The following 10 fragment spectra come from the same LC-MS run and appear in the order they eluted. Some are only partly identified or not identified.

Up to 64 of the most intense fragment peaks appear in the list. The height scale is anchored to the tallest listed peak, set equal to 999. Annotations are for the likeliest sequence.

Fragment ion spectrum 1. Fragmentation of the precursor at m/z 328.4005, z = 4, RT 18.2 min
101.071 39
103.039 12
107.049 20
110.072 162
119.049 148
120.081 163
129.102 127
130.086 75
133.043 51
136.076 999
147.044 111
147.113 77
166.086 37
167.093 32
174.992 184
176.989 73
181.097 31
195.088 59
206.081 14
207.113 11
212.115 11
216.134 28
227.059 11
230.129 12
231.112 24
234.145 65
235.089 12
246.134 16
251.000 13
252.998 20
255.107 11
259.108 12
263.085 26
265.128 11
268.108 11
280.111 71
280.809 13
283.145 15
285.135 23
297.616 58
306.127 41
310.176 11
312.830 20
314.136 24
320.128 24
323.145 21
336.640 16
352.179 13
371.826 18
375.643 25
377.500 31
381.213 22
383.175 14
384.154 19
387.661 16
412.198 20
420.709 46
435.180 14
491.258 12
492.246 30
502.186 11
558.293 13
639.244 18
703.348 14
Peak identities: imm(Y) = 136.076 | imm(F) = 120.081 | imm(H) = 110.072 | y1-H2O = 129.102 | y1 = 147.113 | y1-NH3 = 130.086 | y2 = 234.145 | internal HG = 195.088 | imm(C(cam)) = 133.043 | y7(2+) = 420.709 | imm(Q) = 101.071 | internal HG-CO = 167.093 | y4-NH3 = 492.246 | y2-H2O = 216.134 | internal FH = 285.135 | y3 = 381.213 | internal GHQ = 323.145 | y7-NH3(2+) = 412.198 | y4-H2O(2+) = 246.134 | y6 = 703.348 | y9(3+) = 383.175 | y6(2+) = 352.179 | y7(3+) = 280.809 | y4-H2O = 491.258 | b6(3+) = 268.108 | internal C(+57.02)FHG = 502.186
Interpretation: YC(+57.02)FHGHQFSK
Probability correct: 90%
Not ruled out: n/a
Explained intensity: 63%; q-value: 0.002; Protein: Hemopexin (hpxa, A0A1S3PQV6); Peptide ends: one end was not made by the enzyme

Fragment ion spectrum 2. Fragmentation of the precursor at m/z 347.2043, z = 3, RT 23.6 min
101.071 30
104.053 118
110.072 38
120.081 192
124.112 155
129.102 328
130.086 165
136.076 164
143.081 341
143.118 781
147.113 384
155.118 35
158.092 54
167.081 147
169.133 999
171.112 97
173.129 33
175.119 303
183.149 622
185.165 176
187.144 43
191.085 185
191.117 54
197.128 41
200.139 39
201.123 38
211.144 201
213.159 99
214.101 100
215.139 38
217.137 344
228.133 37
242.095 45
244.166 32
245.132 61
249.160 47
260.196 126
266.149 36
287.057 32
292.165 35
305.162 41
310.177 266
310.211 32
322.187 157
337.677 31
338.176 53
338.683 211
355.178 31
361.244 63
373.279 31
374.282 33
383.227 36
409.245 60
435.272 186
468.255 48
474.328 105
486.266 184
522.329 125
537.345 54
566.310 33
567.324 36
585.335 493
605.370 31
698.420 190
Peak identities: y5 = 585.335 | a2 = 217.137 | y1 = 175.119 | y6 = 698.420 | y4 = 486.266 | imm(M) = 104.053 | b2 = 245.132 | y1-NH3 = 158.092 | y4-H2O = 468.255 | y5-H2O = 567.324
Interpretation: LMPIVET(-18.01)VR
Probability correct: 55%
Not ruled out: LMPIVE(-18.01)TVR (prob. 35%)
Localization is not certain.
Protein: Apolipoprotein A-I (APOA1, B5XBH3)

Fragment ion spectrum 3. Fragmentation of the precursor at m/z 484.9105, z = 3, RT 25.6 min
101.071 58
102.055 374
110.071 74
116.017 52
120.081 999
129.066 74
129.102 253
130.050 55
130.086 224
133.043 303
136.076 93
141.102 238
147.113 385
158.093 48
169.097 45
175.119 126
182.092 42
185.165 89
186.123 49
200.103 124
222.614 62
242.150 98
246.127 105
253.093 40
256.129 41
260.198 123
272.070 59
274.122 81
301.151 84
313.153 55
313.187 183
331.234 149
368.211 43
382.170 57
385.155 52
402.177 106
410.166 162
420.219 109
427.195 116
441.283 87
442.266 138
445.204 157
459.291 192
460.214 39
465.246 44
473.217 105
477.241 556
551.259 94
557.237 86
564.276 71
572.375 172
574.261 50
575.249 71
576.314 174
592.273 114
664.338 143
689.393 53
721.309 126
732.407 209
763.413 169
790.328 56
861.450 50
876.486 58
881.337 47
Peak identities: imm(F) = 120.081 | y1 = 147.113 | imm(E) = 102.055 | imm(C(cam)) = 133.043 | y1-H2O = 129.102 | y1-NH3 = 130.086 | y6 = 732.407 | y4 = 459.291 | internal IQA = 313.187 | y5 = 572.375 | b4 = 445.204 | y3 = 331.234 | y4-NH3 = 442.266 | b6 = 721.309 | internal QA = 200.103 | y2 = 260.198 | b4-H2O = 427.195 | b5 = 592.273 | internal C(+57.02)IQ = 402.177 | internal C(+57.02)IQA = 473.217 | internal C(+57.02)I-CO = 246.127 | internal IQ = 242.150 | y4-H2O = 441.283 | b2 = 301.151 | internal C(+57.02)I = 274.122 | a5 = 564.276 | b5-NH3 = 575.249 | imm(Q) = 101.071 | b5-H2O = 574.261 | y7 = 861.450 | b7 = 881.337
Interpretation: K(+57.02)DGSFEC(+57.02)IQAIK
Probability correct: 50%
Not ruled out: (+57.02)-KDGSFEC(+57.02)IQAIK (prob. 40%)
Localization is not certain.

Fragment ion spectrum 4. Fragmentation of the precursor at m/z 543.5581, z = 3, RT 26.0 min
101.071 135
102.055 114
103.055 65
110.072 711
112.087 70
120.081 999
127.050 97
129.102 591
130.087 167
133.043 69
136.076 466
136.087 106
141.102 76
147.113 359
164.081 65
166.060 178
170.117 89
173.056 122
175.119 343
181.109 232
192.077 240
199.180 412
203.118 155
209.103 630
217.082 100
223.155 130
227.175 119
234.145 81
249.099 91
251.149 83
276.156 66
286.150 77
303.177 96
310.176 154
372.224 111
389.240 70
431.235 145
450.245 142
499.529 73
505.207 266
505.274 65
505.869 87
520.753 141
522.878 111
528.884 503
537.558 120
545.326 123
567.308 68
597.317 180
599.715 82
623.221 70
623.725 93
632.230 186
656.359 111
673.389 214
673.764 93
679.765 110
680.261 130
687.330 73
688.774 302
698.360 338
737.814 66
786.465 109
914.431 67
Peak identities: imm(F) = 120.081 | imm(H) = 110.072 | b2 = 209.103 | y1 = 175.119 | a2 = 181.109 | y3 = 431.235 | imm(Q) = 101.071 | prec-H2O(3+) = 537.558 | y2 = 303.177 | b10(2+) = 599.715 | y2-NH3 = 286.150 | imm(R-NH3) = 112.087 | imm(C(cam)) = 133.043
Interpretation: AHISFC(+57.02)PTMDQQR and a calcium ion in place of two protons (+37.947 Da), position not fixed by the fragments
Probability correct: 40%
Not ruled out: n/a

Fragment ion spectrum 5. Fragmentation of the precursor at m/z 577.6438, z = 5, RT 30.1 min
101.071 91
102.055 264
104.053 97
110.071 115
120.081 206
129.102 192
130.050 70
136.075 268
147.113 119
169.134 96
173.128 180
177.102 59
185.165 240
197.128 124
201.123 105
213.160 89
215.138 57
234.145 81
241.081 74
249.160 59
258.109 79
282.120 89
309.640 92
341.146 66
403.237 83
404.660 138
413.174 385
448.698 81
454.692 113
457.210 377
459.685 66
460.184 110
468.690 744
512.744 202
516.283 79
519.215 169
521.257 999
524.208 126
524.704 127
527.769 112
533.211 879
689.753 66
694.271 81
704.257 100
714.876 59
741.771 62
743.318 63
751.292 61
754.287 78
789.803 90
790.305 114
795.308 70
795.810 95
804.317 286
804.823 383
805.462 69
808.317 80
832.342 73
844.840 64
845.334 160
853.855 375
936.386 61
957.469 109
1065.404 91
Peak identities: b11(2+) = 533.211 | b10(2+) = 468.690 | y13(2+) M+1 = 804.823 | y14(2+) = 853.855 | y13(2+) = 804.317 | imm(E) = 102.055 | internal IV-CO = 185.165 | imm(F) = 120.081 | y1-H2O = 129.102 | internal VT-CO = 173.128 | y14-NH3(2+) = 845.334 | b9(2+) = 404.660 | b11-NH3(2+) = 524.704 | b11-H2O(2+) = 524.208 | y1 = 147.113 | imm(H) = 110.071 | b9-H2O = 790.305 | b10-NH3(2+) = 460.184 | internal VT = 201.123 | y11(2+) = 704.257 | imm(M) = 104.053 | y13-NH3(2+) = 795.810 | imm(Q) = 101.071 | b11 = 1065.404 | internal IV = 213.160 | b3 = 282.120 | b7 = 694.271 | y2 = 234.145 | b9 = 808.317 | internal QE = 258.109 | y13-H2O(2+) = 795.308 | b10-H2O(2+) = 459.685 | y14-H2O(2+) = 844.840 | b10 = 936.386 | b8 = 751.292
Interpretation: GSHSHGMGGQEIVTVNC(+57.02)EVFENENSK with a calcium ion in place of two protons (+37.947 Da); the site is not settled
Probability correct: 40%
Not ruled out: n/a

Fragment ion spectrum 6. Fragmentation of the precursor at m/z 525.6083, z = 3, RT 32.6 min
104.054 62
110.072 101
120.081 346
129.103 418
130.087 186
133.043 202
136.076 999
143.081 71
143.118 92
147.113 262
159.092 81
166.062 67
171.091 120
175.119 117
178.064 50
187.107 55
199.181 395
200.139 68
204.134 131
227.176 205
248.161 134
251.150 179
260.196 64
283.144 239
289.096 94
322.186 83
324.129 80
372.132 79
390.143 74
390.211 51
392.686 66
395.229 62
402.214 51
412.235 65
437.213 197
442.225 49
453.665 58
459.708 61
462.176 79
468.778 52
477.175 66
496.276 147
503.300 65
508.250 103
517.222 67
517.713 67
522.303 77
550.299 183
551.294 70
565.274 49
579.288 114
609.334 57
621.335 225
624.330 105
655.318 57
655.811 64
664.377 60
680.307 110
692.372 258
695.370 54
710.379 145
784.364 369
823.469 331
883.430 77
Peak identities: y1-H2O = 129.103 | y6 = 784.364 | imm(F) = 120.081 | y1 = 147.113 | b7 = 692.372 | b6 = 621.335 | imm(C(cam)) = 133.043 | b4 = 437.213 | y1-NH3 = 130.087 | b5 = 550.299 | b2 = 251.150 | y4 = 496.276 | y2 = 248.161 | y5 = 624.330 | imm(H) = 110.072 | b3 = 322.186 | internal HAD = 324.129 | internal C(+57.02)QT-H2O = 372.132 | a5 = 522.303 | y7 = 883.430 | internal C(+57.02)QT = 390.143 | y6(2+) = 392.686 | b12-NH3(2+) = 655.811 | y3 = 395.229 | a7 = 664.377 | b12-H2O(2+) = 655.318 | y7(2+) = 442.225
Interpretation: IHADIAAVC(+57.02)QTFTK
Probability correct: 90%
Not ruled out: n/a
Explained intensity: 47%; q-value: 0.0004; Protein: Albumin 1 (alb1, P21848); Peptide ends: one end was not made by the enzyme

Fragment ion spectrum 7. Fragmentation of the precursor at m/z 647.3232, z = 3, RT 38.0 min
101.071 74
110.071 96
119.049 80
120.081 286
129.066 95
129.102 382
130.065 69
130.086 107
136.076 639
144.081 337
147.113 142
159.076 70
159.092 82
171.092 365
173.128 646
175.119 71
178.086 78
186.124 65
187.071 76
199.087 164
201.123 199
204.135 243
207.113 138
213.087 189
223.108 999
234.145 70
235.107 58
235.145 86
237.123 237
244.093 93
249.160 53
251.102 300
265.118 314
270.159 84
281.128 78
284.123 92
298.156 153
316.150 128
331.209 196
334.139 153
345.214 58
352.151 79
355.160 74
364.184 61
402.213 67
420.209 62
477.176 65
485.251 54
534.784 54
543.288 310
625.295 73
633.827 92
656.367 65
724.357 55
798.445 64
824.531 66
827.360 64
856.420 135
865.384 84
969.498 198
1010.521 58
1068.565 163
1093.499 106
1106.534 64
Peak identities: y5 = 543.288 | y3 = 331.209 | b2 = 187.071 | y1 = 175.119 | a2 = 159.076 | y6 = 656.367 | y8 = 798.445 | y10 = 1010.521
Interpretation: DALDNTAEVPDAALPDGVR selected as M+1
Probability correct: 70%
Not ruled out: n/a

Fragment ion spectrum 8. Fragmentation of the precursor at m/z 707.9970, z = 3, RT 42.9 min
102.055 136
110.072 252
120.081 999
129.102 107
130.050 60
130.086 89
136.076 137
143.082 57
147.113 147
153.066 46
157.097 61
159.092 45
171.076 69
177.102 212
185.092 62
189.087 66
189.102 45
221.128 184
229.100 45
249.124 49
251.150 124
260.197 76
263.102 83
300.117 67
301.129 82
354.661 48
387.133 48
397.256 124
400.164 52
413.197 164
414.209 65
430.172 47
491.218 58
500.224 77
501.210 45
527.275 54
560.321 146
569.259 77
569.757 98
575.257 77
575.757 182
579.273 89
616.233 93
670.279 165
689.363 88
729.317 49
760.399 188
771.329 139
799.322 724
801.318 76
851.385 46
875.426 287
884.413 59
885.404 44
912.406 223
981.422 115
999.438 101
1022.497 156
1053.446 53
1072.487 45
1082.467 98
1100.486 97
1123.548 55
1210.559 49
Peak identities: imm(F) = 120.081 | b6 = 799.322 | y7 = 875.426 | imm(H) = 110.072 | b7 = 912.406 | y6 = 760.399 | internal TF-CO = 221.128 | b5 = 670.279 | b3 = 413.197 | y8 = 1022.497 | y1 = 147.113 | y4 = 560.321 | a6 = 771.329 | imm(Y) = 136.076 | imm(E) = 102.055 | internal HL = 251.150 | y3 = 397.256 | b8-H2O = 981.422 | y1-H2O = 129.102 | b8 = 999.438 | b9-H2O = 1082.467 | b9 = 1100.486 | y1-NH3 = 130.086 | y5 = 689.363 | internal FD = 263.102 | internal YH = 301.129 | b8(2+) = 500.224 | y2 = 260.197 | internal ST-H2O = 171.076 | internal ST = 189.087 | a7 = 884.413 | b8-H2O(2+) = 491.218 | y9 = 1123.548 | internal LRPC(+57.02) = 527.275 | b6(2+) = 400.164 | internal TF = 249.124 | internal PC(+57.02)E = 387.133 | internal EYH = 430.172 | a9 = 1072.487 | a2 = 229.100 | internal AEYH = 501.210
Interpretation: C(+39.99)LRPC(+57.02)EISTFDAEYHLK
Probability correct: 70%
Not ruled out: n/a

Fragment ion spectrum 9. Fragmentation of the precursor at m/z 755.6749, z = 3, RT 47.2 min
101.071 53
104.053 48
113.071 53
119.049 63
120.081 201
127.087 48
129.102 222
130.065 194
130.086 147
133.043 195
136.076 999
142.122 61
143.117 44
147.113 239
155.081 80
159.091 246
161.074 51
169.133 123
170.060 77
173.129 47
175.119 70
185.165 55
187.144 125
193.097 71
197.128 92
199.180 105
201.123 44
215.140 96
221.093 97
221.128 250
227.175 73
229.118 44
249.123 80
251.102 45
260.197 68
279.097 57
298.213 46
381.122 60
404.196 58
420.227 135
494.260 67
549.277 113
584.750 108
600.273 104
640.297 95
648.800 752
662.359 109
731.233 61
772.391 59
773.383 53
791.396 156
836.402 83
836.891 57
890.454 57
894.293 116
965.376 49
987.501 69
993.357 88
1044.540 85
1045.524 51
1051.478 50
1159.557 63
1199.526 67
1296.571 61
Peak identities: imm(Y) = 136.076 | y1 = 147.113 | y1-H2O = 129.102 | imm(C(cam)) = 133.043 | y6 = 791.396 | y1-NH3 = 130.086 | y3 = 420.227 | internal PV-CO = 169.133 | b7 = 894.293 | y4 = 549.277 | y5 = 662.359 | b2 = 221.093 | internal PV = 197.128 | b8 = 993.357 | y9 = 1044.540 | y14(2+) = 836.402 | internal GP = 155.081 | a2 = 193.097 | y8 = 987.501 | y2 = 260.197 | y8(2+) = 494.260 | y10 = 1159.557 | b6 = 731.233 | b3 = 381.122 | y7 = 890.454 | y6-H2O = 773.383 | y18(2+) = 1051.478 | a8 = 965.376 | internal GP-CO = 127.087 | internal LD = 229.118 | internal LD-CO = 201.123
Interpretation: YGC(+57.02)NVDYVLDGPVEIEC(+57.02)LK, carrying a sodium ion in place of a proton (+21.982 Da) at an undetermined site
Probability correct: 90%
Not ruled out: n/a

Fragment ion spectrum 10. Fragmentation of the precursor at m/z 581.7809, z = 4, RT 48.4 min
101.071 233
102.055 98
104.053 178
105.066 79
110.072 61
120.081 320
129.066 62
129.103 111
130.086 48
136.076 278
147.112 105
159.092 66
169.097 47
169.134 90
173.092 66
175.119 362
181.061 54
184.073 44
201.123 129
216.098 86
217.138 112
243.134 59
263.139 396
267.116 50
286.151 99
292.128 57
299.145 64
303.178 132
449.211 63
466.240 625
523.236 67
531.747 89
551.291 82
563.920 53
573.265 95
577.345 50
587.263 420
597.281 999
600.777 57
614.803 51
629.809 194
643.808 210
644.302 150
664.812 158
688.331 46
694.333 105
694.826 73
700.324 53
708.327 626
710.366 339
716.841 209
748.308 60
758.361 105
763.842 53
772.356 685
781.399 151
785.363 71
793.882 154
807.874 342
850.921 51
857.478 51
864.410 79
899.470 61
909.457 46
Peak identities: none made
Interpretation: unassigned

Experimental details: The sample was prepared from Salmo salar. Serum diluted in Tris/SDS buffer, reduced with DTT, FASP clean-up, iodoacetamide alkylation, trypsin digestion, C18 StageTip desalting; 60 min C18 nanoLC gradient, Q Exactive data-dependent top-12 HCD, label-free. The sample: material: blood serum. The digesting enzyme was trypsin. Fragmentation was carried out by HCD, with Q Exactive as the instrument.